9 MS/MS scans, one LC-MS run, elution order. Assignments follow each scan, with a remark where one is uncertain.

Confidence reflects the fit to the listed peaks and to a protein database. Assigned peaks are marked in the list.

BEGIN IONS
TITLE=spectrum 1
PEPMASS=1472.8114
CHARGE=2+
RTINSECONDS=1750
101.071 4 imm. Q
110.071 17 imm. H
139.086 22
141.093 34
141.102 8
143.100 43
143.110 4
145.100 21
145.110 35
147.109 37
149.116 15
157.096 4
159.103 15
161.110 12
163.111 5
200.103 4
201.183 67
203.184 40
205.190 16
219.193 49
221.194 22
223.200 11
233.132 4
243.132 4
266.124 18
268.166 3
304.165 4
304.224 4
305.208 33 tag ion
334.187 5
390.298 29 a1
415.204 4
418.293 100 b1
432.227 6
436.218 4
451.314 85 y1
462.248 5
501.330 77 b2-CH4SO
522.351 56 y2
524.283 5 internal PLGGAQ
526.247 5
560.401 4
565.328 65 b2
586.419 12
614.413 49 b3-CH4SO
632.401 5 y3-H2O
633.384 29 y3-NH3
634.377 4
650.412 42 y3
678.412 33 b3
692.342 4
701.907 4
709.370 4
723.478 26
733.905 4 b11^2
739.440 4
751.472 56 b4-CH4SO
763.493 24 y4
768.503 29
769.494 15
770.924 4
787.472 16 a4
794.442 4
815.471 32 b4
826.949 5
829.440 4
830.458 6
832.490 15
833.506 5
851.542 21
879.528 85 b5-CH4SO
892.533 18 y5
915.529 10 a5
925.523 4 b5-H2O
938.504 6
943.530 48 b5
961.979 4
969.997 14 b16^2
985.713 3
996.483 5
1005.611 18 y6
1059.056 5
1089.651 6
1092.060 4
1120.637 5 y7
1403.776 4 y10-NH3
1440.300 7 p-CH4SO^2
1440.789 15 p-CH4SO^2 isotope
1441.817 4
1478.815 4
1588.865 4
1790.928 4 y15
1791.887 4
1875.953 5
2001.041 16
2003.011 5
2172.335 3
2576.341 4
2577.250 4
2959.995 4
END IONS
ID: (+304.21)-IM(+15.99)IHQPLGGAQGQATDIEIQAK(+304.21) selected as M+1 [very high]

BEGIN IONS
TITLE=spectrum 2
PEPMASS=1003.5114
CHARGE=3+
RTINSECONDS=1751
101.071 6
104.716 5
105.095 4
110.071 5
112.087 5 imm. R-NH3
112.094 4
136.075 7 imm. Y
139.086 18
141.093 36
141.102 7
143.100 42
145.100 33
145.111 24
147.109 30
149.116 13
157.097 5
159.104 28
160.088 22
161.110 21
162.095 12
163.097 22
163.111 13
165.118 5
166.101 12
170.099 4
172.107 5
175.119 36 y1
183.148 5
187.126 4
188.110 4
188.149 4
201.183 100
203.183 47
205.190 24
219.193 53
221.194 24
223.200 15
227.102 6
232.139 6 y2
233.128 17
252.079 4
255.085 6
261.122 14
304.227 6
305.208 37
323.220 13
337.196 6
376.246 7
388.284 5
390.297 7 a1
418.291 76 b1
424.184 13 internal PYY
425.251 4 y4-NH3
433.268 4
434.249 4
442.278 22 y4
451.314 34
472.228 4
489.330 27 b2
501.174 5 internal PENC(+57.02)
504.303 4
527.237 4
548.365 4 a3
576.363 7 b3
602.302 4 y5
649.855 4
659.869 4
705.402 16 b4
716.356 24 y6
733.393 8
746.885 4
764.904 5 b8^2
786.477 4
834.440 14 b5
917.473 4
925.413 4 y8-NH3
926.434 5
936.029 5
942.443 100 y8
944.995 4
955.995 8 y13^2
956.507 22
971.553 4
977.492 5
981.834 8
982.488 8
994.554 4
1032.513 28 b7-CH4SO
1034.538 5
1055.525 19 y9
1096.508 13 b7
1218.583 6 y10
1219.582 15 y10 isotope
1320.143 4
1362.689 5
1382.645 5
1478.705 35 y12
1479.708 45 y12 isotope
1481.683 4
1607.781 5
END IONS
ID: (+304.21)-LASEEM(+15.99)DK(+304.21)PYYIPENC(+57.02)PIGR selected as M+2 [very high]

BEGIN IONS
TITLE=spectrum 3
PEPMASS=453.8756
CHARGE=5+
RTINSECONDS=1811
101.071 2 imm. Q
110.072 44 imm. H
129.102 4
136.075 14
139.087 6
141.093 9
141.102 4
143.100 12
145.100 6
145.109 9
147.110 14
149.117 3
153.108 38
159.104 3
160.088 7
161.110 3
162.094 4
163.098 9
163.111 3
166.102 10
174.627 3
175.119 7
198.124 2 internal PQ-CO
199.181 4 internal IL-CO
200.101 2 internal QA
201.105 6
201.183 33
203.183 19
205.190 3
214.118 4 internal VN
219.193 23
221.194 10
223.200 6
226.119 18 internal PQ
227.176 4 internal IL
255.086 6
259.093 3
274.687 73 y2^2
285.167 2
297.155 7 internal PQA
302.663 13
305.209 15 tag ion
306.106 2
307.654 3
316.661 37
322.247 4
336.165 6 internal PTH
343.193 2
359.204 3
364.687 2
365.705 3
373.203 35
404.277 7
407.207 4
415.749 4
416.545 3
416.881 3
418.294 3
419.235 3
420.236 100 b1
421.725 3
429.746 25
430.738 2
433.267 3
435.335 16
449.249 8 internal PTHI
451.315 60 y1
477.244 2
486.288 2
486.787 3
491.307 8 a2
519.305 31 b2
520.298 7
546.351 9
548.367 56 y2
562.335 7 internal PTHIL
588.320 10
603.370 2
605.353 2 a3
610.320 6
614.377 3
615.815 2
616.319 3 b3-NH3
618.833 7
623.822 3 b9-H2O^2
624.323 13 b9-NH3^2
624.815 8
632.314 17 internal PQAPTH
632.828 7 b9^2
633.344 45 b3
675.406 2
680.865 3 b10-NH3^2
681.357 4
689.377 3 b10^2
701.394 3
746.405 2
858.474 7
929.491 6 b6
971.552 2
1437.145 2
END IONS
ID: (+304.21)-DVNPQAPTHILIIPK(+304.21) selected as M+1 [very high]

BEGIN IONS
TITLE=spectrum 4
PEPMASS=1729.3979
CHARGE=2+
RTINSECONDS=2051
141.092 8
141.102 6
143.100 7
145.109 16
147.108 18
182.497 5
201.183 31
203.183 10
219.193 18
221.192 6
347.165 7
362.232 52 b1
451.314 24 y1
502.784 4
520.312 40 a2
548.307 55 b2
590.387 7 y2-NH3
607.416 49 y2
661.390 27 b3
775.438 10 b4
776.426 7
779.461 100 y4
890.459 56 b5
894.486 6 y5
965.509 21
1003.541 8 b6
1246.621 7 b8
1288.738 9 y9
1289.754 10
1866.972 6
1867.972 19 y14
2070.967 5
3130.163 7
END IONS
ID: (+304.21)-GWINDINETQNTTVN(+0.98)YPIIADGDRK(+304.21) selected as M+1 [very low] or (+304.21)-GWINDINETQNTTVNYPIIADGDRK(+304.21) selected as M+2 [very low] or (+304.21)-GWINDINETQN(+0.98)TTVNYPIIADGDRK(+304.21) selected as M+1 [very low] or (+304.21)-GWINDINETQ(+0.98)NTTVNYPIIADGDRK(+304.21) selected as M+1 [very low]

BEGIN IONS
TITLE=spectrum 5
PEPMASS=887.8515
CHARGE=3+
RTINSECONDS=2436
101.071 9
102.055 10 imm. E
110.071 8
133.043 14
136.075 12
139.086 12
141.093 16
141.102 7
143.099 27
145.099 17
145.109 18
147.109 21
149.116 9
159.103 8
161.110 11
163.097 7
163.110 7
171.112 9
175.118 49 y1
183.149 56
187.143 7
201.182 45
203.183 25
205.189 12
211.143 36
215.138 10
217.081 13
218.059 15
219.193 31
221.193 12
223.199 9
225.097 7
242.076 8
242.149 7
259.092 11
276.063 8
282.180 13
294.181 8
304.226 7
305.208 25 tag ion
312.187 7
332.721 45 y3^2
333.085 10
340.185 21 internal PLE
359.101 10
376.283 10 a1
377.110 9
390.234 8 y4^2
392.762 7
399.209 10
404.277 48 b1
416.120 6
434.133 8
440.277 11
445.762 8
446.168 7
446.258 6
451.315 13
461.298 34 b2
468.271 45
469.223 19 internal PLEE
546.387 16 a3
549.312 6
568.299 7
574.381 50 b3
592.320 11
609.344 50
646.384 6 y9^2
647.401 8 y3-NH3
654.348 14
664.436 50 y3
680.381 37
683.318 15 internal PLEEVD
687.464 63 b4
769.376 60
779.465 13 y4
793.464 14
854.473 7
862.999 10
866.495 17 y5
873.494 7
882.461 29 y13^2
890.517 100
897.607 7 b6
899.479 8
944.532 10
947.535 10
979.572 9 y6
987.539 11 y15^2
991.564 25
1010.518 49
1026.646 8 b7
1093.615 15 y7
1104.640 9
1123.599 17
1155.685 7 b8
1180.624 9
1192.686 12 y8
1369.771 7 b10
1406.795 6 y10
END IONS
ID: (+304.21)-VGILPLEEVDVVNLSN(+0.98)GK(+304.21)R selected as M+1 [high]

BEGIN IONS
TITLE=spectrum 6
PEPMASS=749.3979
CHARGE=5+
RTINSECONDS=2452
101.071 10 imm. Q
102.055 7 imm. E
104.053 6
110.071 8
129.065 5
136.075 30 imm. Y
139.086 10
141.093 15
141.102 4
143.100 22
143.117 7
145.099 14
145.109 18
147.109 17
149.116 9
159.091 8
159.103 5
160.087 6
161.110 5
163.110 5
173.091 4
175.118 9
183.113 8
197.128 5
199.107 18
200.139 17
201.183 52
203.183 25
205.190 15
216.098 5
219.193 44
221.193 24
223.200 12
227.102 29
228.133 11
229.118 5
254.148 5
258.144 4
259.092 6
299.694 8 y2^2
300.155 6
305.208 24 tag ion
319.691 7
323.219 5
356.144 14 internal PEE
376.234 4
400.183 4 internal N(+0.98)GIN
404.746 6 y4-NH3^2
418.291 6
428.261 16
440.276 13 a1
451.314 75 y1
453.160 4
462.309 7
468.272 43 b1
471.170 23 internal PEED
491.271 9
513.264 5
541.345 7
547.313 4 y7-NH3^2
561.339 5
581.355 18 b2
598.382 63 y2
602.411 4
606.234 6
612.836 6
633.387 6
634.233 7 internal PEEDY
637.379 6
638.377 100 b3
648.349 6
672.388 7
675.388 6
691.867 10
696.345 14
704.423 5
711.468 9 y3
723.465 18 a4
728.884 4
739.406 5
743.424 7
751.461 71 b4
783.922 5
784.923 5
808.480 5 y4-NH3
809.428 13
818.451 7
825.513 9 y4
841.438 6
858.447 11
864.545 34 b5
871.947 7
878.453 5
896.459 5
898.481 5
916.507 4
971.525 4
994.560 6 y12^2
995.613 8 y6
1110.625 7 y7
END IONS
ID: (+304.21)-YIGILPEEDYEQGK(+304.21)DC(+57.02)IN(+0.98)GINIFK(+304.21) selected as M+1 [moderate] or (+304.21)-YIGILPEEDYEQ(+0.98)GK(+304.21)DC(+57.02)IN(+0.98)GINIFK(+304.21) [very low]

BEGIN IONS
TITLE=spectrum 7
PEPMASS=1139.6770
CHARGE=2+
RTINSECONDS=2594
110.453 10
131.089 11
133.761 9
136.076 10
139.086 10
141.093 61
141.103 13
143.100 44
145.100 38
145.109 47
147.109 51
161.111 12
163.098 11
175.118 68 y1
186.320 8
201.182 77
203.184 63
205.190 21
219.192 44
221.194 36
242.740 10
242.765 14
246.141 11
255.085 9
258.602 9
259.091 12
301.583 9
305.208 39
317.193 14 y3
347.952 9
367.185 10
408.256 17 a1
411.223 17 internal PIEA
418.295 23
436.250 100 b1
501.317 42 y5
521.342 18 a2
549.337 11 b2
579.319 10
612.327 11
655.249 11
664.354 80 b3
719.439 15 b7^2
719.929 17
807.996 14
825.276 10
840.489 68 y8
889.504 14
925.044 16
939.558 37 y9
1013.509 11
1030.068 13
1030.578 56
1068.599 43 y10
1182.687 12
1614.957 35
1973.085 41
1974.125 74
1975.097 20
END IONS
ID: (+304.21)-MLDK(+304.21)IEVPIEAIAAR selected as M+1 [very high]

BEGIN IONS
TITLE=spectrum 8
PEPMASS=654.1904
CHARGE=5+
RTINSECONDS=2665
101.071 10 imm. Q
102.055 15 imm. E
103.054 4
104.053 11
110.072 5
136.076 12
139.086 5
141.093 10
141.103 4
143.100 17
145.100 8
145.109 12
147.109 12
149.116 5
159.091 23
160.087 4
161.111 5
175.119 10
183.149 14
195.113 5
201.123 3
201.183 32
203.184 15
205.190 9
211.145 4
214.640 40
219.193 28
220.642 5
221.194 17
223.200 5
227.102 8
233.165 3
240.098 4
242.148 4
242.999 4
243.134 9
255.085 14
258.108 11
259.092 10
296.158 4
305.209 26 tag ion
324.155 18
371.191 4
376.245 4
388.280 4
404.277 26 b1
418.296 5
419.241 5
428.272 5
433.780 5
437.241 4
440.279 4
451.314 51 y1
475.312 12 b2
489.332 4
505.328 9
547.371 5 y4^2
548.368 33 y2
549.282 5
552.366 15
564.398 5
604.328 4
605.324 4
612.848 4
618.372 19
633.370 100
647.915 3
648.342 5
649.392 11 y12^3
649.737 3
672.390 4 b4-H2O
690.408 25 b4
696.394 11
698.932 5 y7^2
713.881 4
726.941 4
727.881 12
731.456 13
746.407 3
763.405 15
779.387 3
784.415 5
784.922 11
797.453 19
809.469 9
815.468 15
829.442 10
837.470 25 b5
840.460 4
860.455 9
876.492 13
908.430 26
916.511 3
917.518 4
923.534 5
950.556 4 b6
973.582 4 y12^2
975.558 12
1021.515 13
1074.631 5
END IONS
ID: (+304.21)-VASQFLQELPPELLTSN(+0.98)LK(+304.21)PK(+304.21) selected as M+1 [moderate] or (+304.21)-VASQFLQELPPELLTSNLK(+304.21)PK(+304.21) selected as M+2 [very low]

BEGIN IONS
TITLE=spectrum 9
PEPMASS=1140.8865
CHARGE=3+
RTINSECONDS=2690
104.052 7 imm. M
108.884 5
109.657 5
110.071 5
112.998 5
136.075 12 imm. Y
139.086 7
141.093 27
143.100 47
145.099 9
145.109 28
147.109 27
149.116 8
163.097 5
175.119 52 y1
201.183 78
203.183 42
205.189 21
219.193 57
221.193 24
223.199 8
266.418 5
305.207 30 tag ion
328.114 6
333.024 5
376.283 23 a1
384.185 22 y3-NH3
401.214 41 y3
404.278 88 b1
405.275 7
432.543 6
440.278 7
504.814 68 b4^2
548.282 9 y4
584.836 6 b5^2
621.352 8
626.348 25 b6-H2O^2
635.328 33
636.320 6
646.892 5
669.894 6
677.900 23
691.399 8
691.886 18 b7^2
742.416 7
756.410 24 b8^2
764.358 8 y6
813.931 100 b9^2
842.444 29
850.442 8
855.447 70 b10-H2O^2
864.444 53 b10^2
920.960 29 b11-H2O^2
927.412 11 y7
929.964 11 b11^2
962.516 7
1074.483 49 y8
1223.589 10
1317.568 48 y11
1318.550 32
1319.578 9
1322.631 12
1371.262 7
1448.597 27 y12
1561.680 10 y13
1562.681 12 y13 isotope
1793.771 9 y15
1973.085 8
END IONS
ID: (+304.21)-VGK(+304.21)DC(+57.02)TIEDTMLMGADFYESFPER selected as M+1 [very high]

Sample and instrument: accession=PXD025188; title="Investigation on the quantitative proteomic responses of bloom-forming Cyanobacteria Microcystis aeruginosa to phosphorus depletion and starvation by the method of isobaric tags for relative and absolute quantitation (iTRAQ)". Biological source: Microcystis aeruginosa. Conditions of this sample: strain: FACHB-905; material: cells; medium: BG-11 with varied phosphorus; time: 7 days; mixed conditions: phosphorus 5.4 mg/L (2 replicates), 0.054 mg/L (3 replicates), 0 mg/L (3 replicates); fraction: SCX fraction 10. Peptides were generated by digestion with trypsin. Fragmentation was carried out by HCD, with Q Exactive HF as the instrument.